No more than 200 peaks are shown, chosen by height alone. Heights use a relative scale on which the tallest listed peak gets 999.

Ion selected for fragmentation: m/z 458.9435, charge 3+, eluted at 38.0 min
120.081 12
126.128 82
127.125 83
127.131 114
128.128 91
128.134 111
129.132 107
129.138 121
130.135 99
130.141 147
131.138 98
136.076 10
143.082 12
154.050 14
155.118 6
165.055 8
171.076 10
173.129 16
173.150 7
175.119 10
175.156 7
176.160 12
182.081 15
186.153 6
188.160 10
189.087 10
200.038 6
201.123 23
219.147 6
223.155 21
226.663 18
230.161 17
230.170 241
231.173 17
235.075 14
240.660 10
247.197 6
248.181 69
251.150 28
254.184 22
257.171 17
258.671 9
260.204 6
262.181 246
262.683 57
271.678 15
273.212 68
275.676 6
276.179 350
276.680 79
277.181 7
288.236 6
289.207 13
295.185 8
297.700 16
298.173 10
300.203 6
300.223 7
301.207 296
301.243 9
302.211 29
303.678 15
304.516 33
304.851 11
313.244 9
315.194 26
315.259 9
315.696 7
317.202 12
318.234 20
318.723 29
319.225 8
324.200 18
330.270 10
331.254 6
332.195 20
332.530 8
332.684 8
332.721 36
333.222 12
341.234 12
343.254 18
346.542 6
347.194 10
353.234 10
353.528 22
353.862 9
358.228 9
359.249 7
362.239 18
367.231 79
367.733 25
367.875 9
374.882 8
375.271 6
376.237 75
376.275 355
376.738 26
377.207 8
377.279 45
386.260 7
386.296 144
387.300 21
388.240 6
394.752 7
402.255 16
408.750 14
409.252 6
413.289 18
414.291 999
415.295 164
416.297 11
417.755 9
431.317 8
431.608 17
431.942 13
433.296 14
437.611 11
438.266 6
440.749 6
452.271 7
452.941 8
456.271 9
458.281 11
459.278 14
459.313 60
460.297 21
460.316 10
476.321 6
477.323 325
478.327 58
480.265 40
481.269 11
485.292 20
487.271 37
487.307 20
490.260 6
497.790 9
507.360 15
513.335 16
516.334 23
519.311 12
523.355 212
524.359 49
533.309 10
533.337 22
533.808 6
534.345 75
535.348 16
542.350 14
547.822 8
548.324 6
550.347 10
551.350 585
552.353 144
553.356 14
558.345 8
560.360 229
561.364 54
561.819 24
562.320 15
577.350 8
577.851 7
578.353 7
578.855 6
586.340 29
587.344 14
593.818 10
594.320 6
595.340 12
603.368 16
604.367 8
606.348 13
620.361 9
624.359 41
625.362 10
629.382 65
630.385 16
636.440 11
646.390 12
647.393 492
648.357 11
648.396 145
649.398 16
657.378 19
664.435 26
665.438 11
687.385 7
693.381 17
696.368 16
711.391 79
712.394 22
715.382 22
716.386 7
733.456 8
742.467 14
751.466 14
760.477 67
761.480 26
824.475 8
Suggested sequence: (+229.16)-ALHLSM(+15.99)TK(+229.16), probability 0.99
Modifications: a TMT 6/10/11-plex tag on the N-terminus, oxidation on M6 and a TMT 6/10/11-plex tag on K8; Elemental formula: C55[13C]8H109N13[15N]2O16S; Calculated mass: 1373.8107 Da; Explained intensity: 78%; Neutral mass: 1373.809 Da; Order taken from the database: none
Marked peaks: y1 at 376.28, y2 at 477.32, y3 at 624.36, y4 at 711.39, y5 at 824.48, b1 at 301.21, b2 at 414.29, b3 at 551.35, b3^2 at 276.18, b4 at 664.44, b4^2 at 332.72, b5 at 751.47, b5^2 at 376.24, y1-17 at 359.25, y2-18 at 459.31, y2-18^2 at 230.16, y3-64 at 560.36, y3-18 at 606.35, y3-18^2 at 303.68, y4-64 at 647.39, y4-18 at 693.38, y4-18^2 at 347.19, y5-64 at 760.48, b3-18 at 533.34, b5-18 at 733.46, b5-18^2 at 367.23, b6-18^2 at 440.75, a1 at 273.21, a2 at 386.30, a3 at 523.36, a4 at 636.44, precursor-64^3 at 437.61, precursor-18^3 at 452.94, LS-28 internal at 173.13, LS internal at 201.12, LH-28 internal at 223.16, SM(+15.99) internal at 235.08, LH internal at 251.15, tag ion at 230.17, reporter ion at 126.13, reporter ion at 127.13, reporter ion at 127.13, reporter ion at 128.13, reporter ion at 128.13, reporter ion at 129.13, reporter ion at 129.14, reporter ion at 130.14, reporter ion at 130.14, reporter ion at 131.14, tag ion+i at 231.17, b3^2+i at 276.68, b3^2+2i at 277.18, b1+i at 302.21, b4^2+i at 333.22, b5-18^2+i at 367.73, b5^2+i at 376.74, y1+i at 377.28, a2+i at 387.30, b2+i at 415.30, b2+2i at 416.30, y2-18+i at 460.32, y2+i at 478.33, a3+i at 524.36, b3+i at 552.35, b3+2i at 553.36, y3-64+i at 561.36, y3+i at 625.36, y4-64+i at 648.40, y4-64+2i at 649.40, b4+i at 665.44, y4+i at 712.39, y5-64+i at 761.48

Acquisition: Sampled organism(s): Drosophila melanogaster. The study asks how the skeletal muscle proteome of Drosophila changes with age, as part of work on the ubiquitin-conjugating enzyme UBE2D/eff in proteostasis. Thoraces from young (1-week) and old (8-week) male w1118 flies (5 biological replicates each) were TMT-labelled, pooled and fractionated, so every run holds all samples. Conditions of this sample: run type: fraction series; strain: w1118; material: thorax (skeletal muscle), male; mixed conditions: age 1 week and 8 weeks; fraction: 12. Proteins were proteolysed with trypsin. For these measurements the instrument was Orbitrap Fusion and fragmentation was done by HCD.